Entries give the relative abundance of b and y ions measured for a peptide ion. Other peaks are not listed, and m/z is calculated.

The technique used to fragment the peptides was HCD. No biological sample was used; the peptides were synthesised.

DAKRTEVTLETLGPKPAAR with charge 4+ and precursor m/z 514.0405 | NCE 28
• (175.119, 10) <y1>
• (187.071, 14) <b2>
• (207.627, 7) <y4++>
• (236.137, 1) <b4++>
• (286.661, 2) <b5++>
• (320.200, 13) <y6++>
• (348.711, 27) <y7++>
• (351.182, 24) <b6++>
• (384.896, 6) <y11+++>
• (400.717, 25) <b7++>
• (405.253, 8) <y8++>
• (414.246, 60) <y4>
• (418.579, 7) <y12+++>
• (451.241, 16) <b8++>
• (455.777, 31) <y9++>
• (507.783, 9) <b9++>
• (520.298, 96) <y10++>
• (542.341, 4) <y5>
• (547.305, 3) <b15+++>
• (572.304, 13) <b10++>
• (576.840, 79) <y11++>
• (580.332, 22) <y16+++>
• (603.335, 4) <b17+++>
• (623.030, 83) <y17+++>
• (627.364, 100) <y12++>
• (639.394, 12) <y6>
• (646.709, 16) <y18+++>
• (676.898, 22) <y13++>
• (679.370, 3) <b12++>
• (696.415, 17) <y7>
• (701.358, 10) <b6>
• (707.880, 8) <b13++>
• (741.420, 3) <y14++>
• (800.426, 8) <b7>
• (820.454, 3) <b15++>
• (901.474, 2) <b8>
• (910.547, 3) <y9>

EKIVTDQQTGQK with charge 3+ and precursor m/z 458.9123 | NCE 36
• (147.113, 65) <y1>
• (258.145, 66) <b2>
• (275.171, 21) <y2>
• (332.193, 94) <y3>
• (371.229, 41) <b3>
• (433.241, 100) <y4>
• (470.297, 28) <b4>
• (686.372, 10) <b6>

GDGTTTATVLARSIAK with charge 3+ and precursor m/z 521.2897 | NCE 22
• (147.113, 2) <y1>
• (173.056, 17) <b2>
• (218.150, 1) <y2>
• (230.077, 4) <b3>
• (323.206, 1) <y6++>
• (331.125, 7) <b4>
• (379.748, 1) <y7++>
• (418.266, 1) <y4>
• (429.282, 1) <y8++>
• (432.173, 1) <b5>
• (479.806, 5) <y9++>
• (533.220, 1) <b6>
• (565.848, 37) <y11++>
• (616.372, 100) <y12++>
• (645.404, 1) <y6>
• (666.896, 13) <y13++>
• (695.407, 66) <y14++>
• (752.920, 1) <y15++>
• (758.488, 1) <y7>
• (857.557, 1) <y8>

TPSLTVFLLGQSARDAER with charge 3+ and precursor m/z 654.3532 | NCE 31
• (175.119, 11) <y1>
• (199.108, 24) <b2>
• (286.140, 11) <b3>
• (304.162, 1) <y2>
• (375.199, 14) <y3>
• (399.224, 8) <b4>
• (402.702, 1) <y7++>
• (466.731, 1) <y8++>
• (490.226, 1) <y4>
• (495.242, 11) <y9++>
• (500.271, 4) <b5>
• (551.784, 13) <y10++>
• (599.340, 1) <b6>
• (608.326, 18) <y11++>
• (681.860, 67) <y12++>
• (731.394, 49) <y13++>
• (746.408, 1) <b7>
• (781.918, 100) <y14++>
• (829.449, 1) <b16++>
• (838.460, 38) <y15++>
• (859.492, 1) <b8>
• (881.976, 84) <y16++>
• (930.502, 10) <y17++>
• (989.476, 1) <y9>
• (1102.560, 1) <y10>

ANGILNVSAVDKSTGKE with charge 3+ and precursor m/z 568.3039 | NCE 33
• (148.060, 64) <y1>
• (186.087, 60) <b2>
• (243.109, 72) <b3>
• (276.155, 18) <y2>
• (325.179, 6) <y6++>
• (333.177, 12) <y3>
• (356.193, 14) <b4>
• (434.225, 12) <y4>
• (511.262, 44) <y10++>
• (521.257, 26) <y5>
• (560.796, 42) <y11++>
• (617.817, 57) <y12++>
• (649.352, 30) <y6>
• (674.359, 100) <y13++>
• (730.901, 16) <y14++>
• (759.412, 18) <y15++>
• (764.378, 42) <y7>
• (863.447, 32) <y8>
• (934.484, 44) <y9>
• (1021.516, 96) <y10>
• (1120.584, 26) <y11>
• (1234.627, 11) <y12>

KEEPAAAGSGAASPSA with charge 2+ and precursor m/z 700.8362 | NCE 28
• (258.145, 10) <b2>
• (387.187, 40) <b3>
• (503.246, 25) <y6>
• (555.277, 19) <b5>
• (626.314, 35) <b6>
• (647.299, 44) <y8>
• (656.312, 100) <b15++>
• (775.358, 17) <y10>
• (898.427, 60) <b10>
• (1014.485, 23) <y13>

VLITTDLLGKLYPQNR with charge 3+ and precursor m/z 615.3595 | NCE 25
• (175.119, 1) <y1>
• (213.160, 23) <b2>
• (257.640, 1) <y4++>
• (326.244, 4) <b3>
• (427.292, 1) <b4>
• (488.272, 1) <y8++>
• (514.273, 9) <y4>
• (544.814, 1) <y9++>
• (601.356, 3) <y10++>
• (658.870, 4) <y11++>
• (677.337, 4) <y5>
• (709.394, 11) <y12++>
• (759.917, 48) <y13++>
• (790.421, 2) <y6>
• (816.459, 100) <y14++>
• (873.001, 13) <y15++>
• (918.516, 1) <y7>
• (975.537, 2) <y8>
• (1054.651, 1) <b10>
• (1167.735, 2) <b11>
• (1330.798, 1) <b12>

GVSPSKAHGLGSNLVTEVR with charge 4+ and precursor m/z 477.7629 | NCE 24
• (157.097, 6) <b2>
• (175.119, 2) <y1>
• (244.129, 4) <b3>
• (252.642, 5) <y4++>
• (274.187, 12) <y2>
• (302.177, 3) <y5++>
• (398.207, 1) <b13+++>
• (403.230, 7) <y3>
• (428.214, 1) <b5>
• (467.759, 1) <b10++>
• (496.270, 1) <b11++>
• (502.607, 1) <b16+++>
• (504.278, 100) <y4>
• (523.290, 1) <y15+++>
• (539.786, 3) <b12++>
• (555.641, 1) <y16+++>
• (556.309, 1) <b6>
• (572.820, 1) <y11++>
• (578.644, 4) <b18+++>
• (584.651, 1) <y17+++>
• (596.807, 70) <b13++>
• (603.346, 19) <y5>
• (627.346, 1) <b7>
• (653.349, 58) <b14++>
• (702.883, 2) <b15++>
• (716.430, 1) <y6>
• (764.405, 1) <b8>
• (934.510, 1) <b10>

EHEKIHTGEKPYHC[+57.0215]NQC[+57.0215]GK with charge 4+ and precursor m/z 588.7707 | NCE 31
• (147.113, 14) <y1>
• (204.134, 17) <y2>
• (267.109, 59) <b2>
• (396.151, 14) <b3>
• (452.182, 22) <y7++>
• (526.898, 35) <y13+++>
• (572.584, 31) <y14+++>
• (582.240, 35) <y9++>
• (606.266, 17) <y5>
• (620.953, 22) <b15+++>
• (652.977, 26) <y16+++>
• (695.991, 100) <y17+++>
• (739.319, 59) <y12++>
• (766.297, 45) <y6>
• (789.843, 75) <y13++>
• (914.914, 21) <y15++>

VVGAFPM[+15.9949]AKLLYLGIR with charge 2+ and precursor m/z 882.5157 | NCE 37
• (175.119, 22) <y1>
• (199.144, 35) <b2>
• (256.166, 100) <b3>
• (288.203, 3) <y2>
• (327.203, 33) <b4>
• (345.224, 17) <y3>
• (458.309, 15) <y4>
• (488.321, 4) <y8++>
• (523.840, 5) <y9++>
• (597.357, 10) <y10++>
• (621.372, 32) <y5>
• (645.884, 24) <y11++>
• (719.418, 4) <y12++>
• (734.456, 50) <y6>
• (832.981, 2) <y15++>
• (847.540, 73) <y7>
• (975.635, 37) <y8>
• (1046.672, 59) <y9>
• (1193.708, 3) <y10>
• (1290.760, 18) <y11>

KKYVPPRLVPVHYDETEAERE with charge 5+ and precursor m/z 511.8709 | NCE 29
• (129.102, 29) <b2++>
• (148.060, 11) <y1>
• (252.624, 10) <y4++>
• (257.197, 5) <b2>
• (260.168, 2) <b4++>
• (304.162, 15) <y2>
• (308.694, 2) <b5++>
• (361.234, 1) <b9+++>
• (367.669, 1) <y6++>
• (420.261, 2) <b3>
• (433.204, 42) <y3>
• (435.271, 1) <b7++>
• (472.294, 7) <b12+++>
• (491.813, 1) <b8++>
• (504.241, 100) <y4>
• (519.329, 4) <b4>
• (526.649, 5) <b13+++>
• (541.348, 7) <b9++>
• (564.991, 37) <b14+++>
• (608.005, 57) <b15+++>
• (633.284, 20) <y5>
• (639.408, 8) <b11++>
• (639.765, 2) <y10++>
• (641.688, 26) <b16+++>
• (647.322, 8) <y16+++>
• (679.673, 18) <y17+++>
• (684.702, 8) <b17+++>
• (707.938, 8) <b12++>
• (734.332, 3) <y6>
• (789.469, 2) <b13++>
• (846.983, 1) <b14++>
• (863.374, 2) <y7>
• (911.504, 1) <b15++>
• (978.401, 2) <y8>
• (1141.464, 2) <y9>

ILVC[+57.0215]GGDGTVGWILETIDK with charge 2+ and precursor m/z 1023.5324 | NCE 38
• (147.113, 9) <y1>
• (227.175, 100) <b2>
• (262.140, 37) <y2>
• (326.244, 9) <b3>
• (375.224, 13) <y3>
• (476.271, 30) <y4>
• (486.274, 1) <b4>
• (600.317, 1) <b6>
• (605.314, 19) <y5>
• (715.344, 1) <b7>
• (718.398, 33) <y6>
• (831.482, 16) <y7>
• (1017.562, 6) <y8>
• (1029.503, 1) <b11>
• (1074.583, 21) <y9>
• (1173.651, 6) <y10>
• (1274.699, 1) <y11>
• (1331.721, 4) <y12>
• (1446.747, 1) <y13>
• (1503.769, 1) <y14>
• (1560.790, 1) <y15>

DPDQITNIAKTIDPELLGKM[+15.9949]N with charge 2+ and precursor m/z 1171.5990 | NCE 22
• (133.061, 1) <y1>
• (280.096, 2) <y2>
• (465.213, 7) <y4>
• (569.257, 3) <b5>
• (578.297, 3) <y5>
• (691.381, 3) <y6>
• (897.431, 6) <b8>
• (917.476, 55) <y8>
• (1008.046, 12) <y18++>
• (1032.055, 5) <b19++>
• (1032.503, 7) <y9>
• (1065.559, 23) <y19++>
• (1096.563, 3) <b10>
• (1105.572, 17) <b20++>
• (1114.086, 100) <y20++>
• (1246.635, 4) <y11>
• (1310.695, 6) <b12>
• (1425.722, 35) <b13>
• (1445.767, 3) <y13>
• (1877.985, 3) <b17>

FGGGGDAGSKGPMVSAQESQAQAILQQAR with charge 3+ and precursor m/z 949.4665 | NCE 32
• (175.119, 26) <y1>
• (205.097, 9) <b2>
• (246.156, 22) <y2>
• (262.119, 6) <b3>
• (308.182, 2) <y5++>
• (319.140, 4) <b4>
• (374.215, 38) <y3>
• (376.162, 3) <b5>
• (491.188, 17) <b6>
• (502.273, 60) <y4>
• (560.248, 2) <b13++>
• (562.226, 9) <b7>
• (609.782, 5) <b14++>
• (615.357, 100) <y5>
• (619.247, 4) <b8>
• (653.298, 8) <b15++>
• (688.817, 5) <b16++>
• (706.279, 5) <b9>
• (728.441, 64) <y6>
• (752.846, 6) <b17++>
• (799.478, 90) <y7>
• (817.367, 12) <b18++>
• (834.374, 13) <b10>
• (860.883, 6) <b19++>
• (891.396, 11) <b11>
• (924.913, 4) <b20++>
• (927.537, 91) <y8>
• (960.431, 8) <b21++>
• (988.448, 2) <b12>
• (998.574, 90) <y9>
• (1024.461, 3) <b22++>
• (1059.979, 6) <b23++>
• (1119.489, 12) <b13>
• (1126.633, 25) <y10>
• (1143.087, 5) <y22++>
• (1178.605, 6) <y23++>
• (1213.665, 48) <y11>
• (1218.557, 28) <b14>
• (1305.589, 11) <b15>
• (1342.707, 26) <y12>
• (1376.626, 14) <b16>
• (1470.766, 7) <y13>
• (1504.685, 6) <b17>
• (1541.803, 4) <y14>
• (1628.835, 7) <y15>
• (1633.728, 5) <b18>
• (1720.760, 2) <b19>